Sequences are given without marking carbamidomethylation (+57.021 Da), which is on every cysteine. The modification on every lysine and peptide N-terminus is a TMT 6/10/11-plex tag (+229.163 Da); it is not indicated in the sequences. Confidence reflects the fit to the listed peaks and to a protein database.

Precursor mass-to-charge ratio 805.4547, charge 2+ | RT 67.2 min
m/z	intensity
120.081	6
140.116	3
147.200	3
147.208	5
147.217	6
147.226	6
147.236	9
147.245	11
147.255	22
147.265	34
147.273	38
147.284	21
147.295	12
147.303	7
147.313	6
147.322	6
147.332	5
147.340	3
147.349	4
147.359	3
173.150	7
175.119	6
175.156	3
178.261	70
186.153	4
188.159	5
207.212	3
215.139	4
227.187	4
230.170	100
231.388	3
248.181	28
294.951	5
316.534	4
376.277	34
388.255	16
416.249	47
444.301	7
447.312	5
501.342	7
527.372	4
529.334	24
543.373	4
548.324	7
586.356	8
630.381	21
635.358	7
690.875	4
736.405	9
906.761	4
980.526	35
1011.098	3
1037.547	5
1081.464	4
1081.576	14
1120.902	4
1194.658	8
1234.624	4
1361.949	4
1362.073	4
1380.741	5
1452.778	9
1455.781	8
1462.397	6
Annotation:
mz,ion
376.28,y1 +K
548.32,y3 +GD
635.36,y4 +S
736.41,y5 +T
980.53,y7 +PF
1081.58,y8 +T
1194.66,y9 +I
416.25,b1 +W
529.33,b2 +I
630.38,b3 +T
1234.62,b9
388.26,a1
501.34,a2
120.08,imm F
230.17,tag ion
Best candidate: WITPFTSGDK
Estimated probability: 0.99
Lower-ranked matches: -
Elemental formula: C70[13C]8H118N14[15N]2O20
Theoretical neutral mass: 1608.8917 Da
Share of listed intensity explained: 44%
Bonds covered: 7 of 9
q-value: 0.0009
Source protein: Short-chain specific acyl-CoA dehydrogenase, mitochondrial (Acads, G3HI59)
Neutral mass: 1608.895 Da
Order taken from the database: P4-F5, G8-D9

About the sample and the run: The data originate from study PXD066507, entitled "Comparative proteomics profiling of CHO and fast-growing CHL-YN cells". Source organism: Cricetulus griseus. Experimental condition: tmt channels: CHO-K1-IgG cells, CHL-YN-IgG cells, lung tissue (triplicates); fraction: 23. The enzyme used for digestion was trypsin. Peptides were fragmented with HCD and the spectra were recorded on Orbitrap Fusion Lumos.